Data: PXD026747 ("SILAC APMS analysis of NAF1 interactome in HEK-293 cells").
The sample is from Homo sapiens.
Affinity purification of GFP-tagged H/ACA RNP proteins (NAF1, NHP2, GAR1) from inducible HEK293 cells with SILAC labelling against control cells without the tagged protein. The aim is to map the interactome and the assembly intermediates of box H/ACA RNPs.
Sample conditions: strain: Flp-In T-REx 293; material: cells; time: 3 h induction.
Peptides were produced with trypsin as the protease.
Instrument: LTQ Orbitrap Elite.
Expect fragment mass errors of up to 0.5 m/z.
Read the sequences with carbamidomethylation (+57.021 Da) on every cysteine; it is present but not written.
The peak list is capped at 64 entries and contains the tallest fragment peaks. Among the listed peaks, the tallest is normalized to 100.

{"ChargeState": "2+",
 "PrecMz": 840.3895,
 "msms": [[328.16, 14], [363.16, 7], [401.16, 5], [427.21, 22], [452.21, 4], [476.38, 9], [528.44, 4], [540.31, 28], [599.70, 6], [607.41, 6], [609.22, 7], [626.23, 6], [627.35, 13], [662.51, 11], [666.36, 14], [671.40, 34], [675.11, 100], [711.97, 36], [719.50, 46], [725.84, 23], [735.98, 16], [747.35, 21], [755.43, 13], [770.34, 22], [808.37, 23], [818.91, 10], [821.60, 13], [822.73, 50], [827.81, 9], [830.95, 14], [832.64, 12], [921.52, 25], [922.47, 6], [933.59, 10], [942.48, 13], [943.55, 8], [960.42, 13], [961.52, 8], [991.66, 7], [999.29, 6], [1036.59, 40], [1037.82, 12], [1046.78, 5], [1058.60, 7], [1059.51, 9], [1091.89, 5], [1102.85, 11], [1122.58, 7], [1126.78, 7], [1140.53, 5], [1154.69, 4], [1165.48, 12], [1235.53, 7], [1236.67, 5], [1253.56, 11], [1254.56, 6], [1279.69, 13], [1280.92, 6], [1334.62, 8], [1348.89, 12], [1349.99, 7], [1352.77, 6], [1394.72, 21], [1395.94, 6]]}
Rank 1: VSVDNEDSYMLVM(ox)R(+6), probability 99%
Modifications: oxidation on M13 and a heavy SILAC label on R14
Precursor mass error: +0.4 ppm
Intensity explained: 34%
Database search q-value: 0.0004
Source protein: Phosphatidylinositol 5-phosphate 4-kinase type-2 gamma (PIP4K2C, Q8TBX8)
Taxon: Homo sapiens
Peak identities: 328.16: y2 | 401.16: b4 | 427.21: y3 | 540.31: y4 | 626.23: b6-H2O | 627.35: b6-NH3 | 671.40: y5 | 747.35: y12++ | 921.52: y7 | 922.47: y7 iso1 | 1036.59: y8 | 1122.58: b10-H2O | 1140.53: b10 | 1165.48: y9 | 1235.53: b11-H2O | 1253.56: b11 | 1254.56: b11 iso1 | 1279.69: y10 | 1334.62: b12-H2O | 1352.77: b12 | 1394.72: y11